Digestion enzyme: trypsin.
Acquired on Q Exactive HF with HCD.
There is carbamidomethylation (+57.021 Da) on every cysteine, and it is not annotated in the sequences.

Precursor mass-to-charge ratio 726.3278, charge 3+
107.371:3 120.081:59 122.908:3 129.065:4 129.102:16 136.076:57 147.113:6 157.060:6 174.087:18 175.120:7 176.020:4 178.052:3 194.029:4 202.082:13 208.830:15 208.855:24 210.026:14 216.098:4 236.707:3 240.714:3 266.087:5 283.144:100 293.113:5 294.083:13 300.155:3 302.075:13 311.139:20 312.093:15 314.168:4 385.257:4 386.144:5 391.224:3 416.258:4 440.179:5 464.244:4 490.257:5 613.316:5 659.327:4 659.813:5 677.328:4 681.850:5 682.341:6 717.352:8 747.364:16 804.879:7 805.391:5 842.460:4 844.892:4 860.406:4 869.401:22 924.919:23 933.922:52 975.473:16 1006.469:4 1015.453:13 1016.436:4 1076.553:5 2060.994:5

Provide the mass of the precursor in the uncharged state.
Applying (m/z − 1.00728) × 3 yields 2175.962 Da.

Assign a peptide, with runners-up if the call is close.
FYEEDMGTQTDKEIEVSR
Chance of being right: 99%

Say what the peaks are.
283.144	a2
120.081	imm F
136.076	imm Y
933.922	y16 2+
924.919	y16-H2O 2+
869.401	y15 2+
311.139	b2
747.364	y13 2+
1015.453	y17 2+
804.879	y14 2+
175.120	y1
490.257	y4
1076.553	y9
293.113	internal-YE
681.850	y12 2+
440.179	b3
860.406	y15-H2O 2+
842.460	y7-H2O

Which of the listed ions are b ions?
b2 and b3.

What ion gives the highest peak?
The signal at m/z 283.144 corresponds to a2, namely the first 2 residues (FY), charge 1+, minus CO.